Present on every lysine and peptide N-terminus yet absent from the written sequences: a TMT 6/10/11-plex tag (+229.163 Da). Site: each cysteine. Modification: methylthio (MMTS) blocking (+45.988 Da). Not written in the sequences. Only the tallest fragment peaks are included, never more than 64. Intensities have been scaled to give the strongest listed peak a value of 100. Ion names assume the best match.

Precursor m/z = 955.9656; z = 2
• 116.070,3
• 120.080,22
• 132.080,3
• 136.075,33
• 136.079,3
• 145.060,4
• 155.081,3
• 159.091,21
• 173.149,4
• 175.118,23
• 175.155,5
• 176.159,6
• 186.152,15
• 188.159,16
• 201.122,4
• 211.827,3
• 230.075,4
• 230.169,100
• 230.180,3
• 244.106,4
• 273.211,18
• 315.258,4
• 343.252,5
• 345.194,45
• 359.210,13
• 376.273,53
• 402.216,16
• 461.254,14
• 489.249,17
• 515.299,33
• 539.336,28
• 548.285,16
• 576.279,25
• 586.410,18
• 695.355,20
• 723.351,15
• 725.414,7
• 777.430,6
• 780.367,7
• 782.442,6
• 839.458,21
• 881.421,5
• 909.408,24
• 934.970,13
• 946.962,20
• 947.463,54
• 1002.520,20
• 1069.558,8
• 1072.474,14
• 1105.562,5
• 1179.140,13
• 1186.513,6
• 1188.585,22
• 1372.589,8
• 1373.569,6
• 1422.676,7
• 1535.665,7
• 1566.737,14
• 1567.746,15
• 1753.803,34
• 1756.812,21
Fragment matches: 376.273 -> y1 | 539.336 -> y2 | 725.414 -> y3 | 782.442 -> y4 | 839.458 -> y5 | 1002.520 -> y6 | 1188.585 -> y8 | 1422.676 -> y10 | 1566.737 -> y12 | 345.194 -> b1 | 402.216 -> b2 | 489.249 -> b3 | 576.279 -> b4 | 723.351 -> b5 | 780.367 -> b6 | 909.408 -> b7 | 1072.474 -> b8 | 1186.513 -> b10 | 1372.589 -> b11 | 1535.665 -> b12 | 461.254 -> a3 | 548.285 -> a4 | 695.355 -> a5 | 881.421 -> a7 | 946.962 -> prec-18^2+ | 145.060 -> internal GS | 244.106 -> internal GW | 120.080 -> imm F | 136.075 -> imm Y | 159.091 -> imm W | 230.169 -> cleaved tag | 1567.746 -> y12 13C
Peptide matches:
- DGSSFGEYGGWYK [confident]
Chemical formula: C83[13C]8H125N17[15N]2O26; Precursor mass error: -4.5 ppm; Share of listed intensity explained: 65%; Neutral mass: 1909.917 Da; Order not fixed by the main ion series: none

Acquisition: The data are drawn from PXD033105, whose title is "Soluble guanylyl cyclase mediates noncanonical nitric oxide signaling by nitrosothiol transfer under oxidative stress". Species in the dataset: Mus musculus and Rattus norvegicus. Enzyme used for proteolysis: trypsin. Instrument of acquisition: Q Exactive HF.